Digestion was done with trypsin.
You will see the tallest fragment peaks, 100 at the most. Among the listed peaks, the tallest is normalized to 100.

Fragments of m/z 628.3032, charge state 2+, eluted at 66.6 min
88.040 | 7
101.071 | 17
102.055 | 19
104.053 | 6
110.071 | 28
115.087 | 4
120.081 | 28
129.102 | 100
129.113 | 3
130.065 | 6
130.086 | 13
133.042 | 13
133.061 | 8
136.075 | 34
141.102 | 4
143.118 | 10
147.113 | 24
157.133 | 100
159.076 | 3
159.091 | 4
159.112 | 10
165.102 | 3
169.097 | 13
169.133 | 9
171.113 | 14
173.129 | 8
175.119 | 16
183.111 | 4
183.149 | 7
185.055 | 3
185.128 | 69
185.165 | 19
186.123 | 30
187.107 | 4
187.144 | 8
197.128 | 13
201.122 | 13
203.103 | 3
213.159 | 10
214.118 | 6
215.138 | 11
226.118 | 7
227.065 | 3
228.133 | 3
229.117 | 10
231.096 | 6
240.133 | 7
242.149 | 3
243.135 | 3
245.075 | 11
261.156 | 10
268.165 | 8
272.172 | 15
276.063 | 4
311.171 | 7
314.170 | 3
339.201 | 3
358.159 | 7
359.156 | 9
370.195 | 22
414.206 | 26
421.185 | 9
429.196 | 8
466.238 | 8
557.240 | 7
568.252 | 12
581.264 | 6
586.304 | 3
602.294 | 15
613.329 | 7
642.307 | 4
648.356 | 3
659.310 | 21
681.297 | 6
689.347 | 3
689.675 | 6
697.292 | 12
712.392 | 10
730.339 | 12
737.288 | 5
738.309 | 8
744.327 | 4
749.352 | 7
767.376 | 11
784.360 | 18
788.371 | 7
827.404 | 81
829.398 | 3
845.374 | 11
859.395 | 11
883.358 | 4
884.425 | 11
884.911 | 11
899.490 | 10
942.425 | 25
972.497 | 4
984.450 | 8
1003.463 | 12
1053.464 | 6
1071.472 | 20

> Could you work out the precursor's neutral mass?
Applying (m/z − 1.00728) × 2 yields 1254.592 Da.

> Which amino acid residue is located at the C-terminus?
Lysine, K.

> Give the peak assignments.
147.113 y1 +K
602.294 y5
659.310 y6 +G
827.404 y8 +PA
414.206 y8(2+)
942.425 y9 +D
1071.472 y10 +E
185.128 b2 +AL
314.170 b3 +E
429.196 b4 +D
129.102 y1-H2O
130.086 y1-NH3
1053.464 y10-H2O
157.133 a2
226.118 int. PAG
358.159 int. LED
88.040 Imm-D
102.055 Imm-E
159.091 Imm-W

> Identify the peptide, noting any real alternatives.
ALEDPAGPWGDK, 0.99

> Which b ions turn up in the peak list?
b2, b3 and b4.

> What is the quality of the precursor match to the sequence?
Expected m/z 628.3013; deviation +3.0 ppm.

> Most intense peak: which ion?
The peak at m/z 157.133 belongs to a2, i.e. the first 2 residues (AL), charge 1+, minus CO.

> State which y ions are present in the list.
y1, y5, y6, y8, y9 and y10.